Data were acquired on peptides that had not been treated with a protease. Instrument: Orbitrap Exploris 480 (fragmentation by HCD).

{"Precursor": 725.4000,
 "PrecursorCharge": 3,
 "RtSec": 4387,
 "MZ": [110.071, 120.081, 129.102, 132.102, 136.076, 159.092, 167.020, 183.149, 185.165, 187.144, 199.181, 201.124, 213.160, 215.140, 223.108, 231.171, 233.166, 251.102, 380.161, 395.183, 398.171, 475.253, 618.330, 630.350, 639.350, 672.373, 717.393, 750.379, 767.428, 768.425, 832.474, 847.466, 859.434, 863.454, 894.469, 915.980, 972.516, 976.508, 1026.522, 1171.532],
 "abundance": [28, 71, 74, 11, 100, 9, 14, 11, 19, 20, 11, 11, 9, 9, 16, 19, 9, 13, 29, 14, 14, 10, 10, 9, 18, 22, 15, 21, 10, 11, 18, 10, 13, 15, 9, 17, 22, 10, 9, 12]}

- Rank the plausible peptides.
  YSFIKGDTSGDYRKVLLVL
Assignment confidence: very high
Also possible: none

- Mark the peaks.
  120.08 [imm(F)], 132.10 [y1], 136.08 [imm(Y)], 213.16 [y2-H2O], 223.11 [a2], 231.17 [y2], 251.10 [b2], 380.16 [b3-H2O], 398.17 [b3], 639.35 [b5], 768.43 [y14^2+], 832.47 [y15^2+], 859.43 [b15^2+], 915.98 [b16^2+], 972.52 [b17^2+], 1171.53 [b11]